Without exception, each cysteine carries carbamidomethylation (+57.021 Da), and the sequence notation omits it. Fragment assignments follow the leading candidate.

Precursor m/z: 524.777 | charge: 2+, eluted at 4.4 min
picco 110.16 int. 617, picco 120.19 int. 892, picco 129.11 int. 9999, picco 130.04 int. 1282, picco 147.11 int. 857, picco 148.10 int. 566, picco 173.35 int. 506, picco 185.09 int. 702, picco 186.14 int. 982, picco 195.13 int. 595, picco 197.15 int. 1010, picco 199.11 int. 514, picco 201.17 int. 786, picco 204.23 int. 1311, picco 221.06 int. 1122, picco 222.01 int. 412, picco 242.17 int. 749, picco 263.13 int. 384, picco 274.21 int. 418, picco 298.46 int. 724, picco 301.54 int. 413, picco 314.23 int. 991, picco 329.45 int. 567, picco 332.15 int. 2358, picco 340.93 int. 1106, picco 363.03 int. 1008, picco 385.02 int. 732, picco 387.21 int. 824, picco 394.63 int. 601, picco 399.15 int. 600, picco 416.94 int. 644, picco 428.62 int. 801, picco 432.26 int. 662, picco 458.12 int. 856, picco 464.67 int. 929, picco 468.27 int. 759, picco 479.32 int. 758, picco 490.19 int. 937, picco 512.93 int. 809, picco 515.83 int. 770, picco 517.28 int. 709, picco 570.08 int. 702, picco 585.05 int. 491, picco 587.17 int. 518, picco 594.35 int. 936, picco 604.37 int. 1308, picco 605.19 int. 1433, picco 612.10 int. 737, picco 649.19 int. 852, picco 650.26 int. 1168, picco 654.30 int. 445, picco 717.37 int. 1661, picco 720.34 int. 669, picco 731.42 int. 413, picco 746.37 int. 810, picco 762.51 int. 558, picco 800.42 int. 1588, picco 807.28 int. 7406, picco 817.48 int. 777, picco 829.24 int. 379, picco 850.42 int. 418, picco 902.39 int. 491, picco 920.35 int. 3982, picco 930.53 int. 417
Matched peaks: 129.11 [y1-H2O], 807.28 [y7], 920.35 [y8], 332.15 [y3], 717.37 [b6], 605.19 [y5], 204.23 [y2], 604.37 [b5], 314.23 [y3-H2O], 186.14 [y2-H2O], 147.11 [y1], 515.83 [precursor-H2O++], 242.17 [b2], 720.34 [y6]
Best candidate: KLSDCLQGK - very high, 99%
Monoisotopic mass: 1047.5383 Da
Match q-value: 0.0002

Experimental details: Proteins were cut into peptides with trypsin. Run on Orbitrap Fusion Lumos. Fragment tolerance: 0.5 m/z.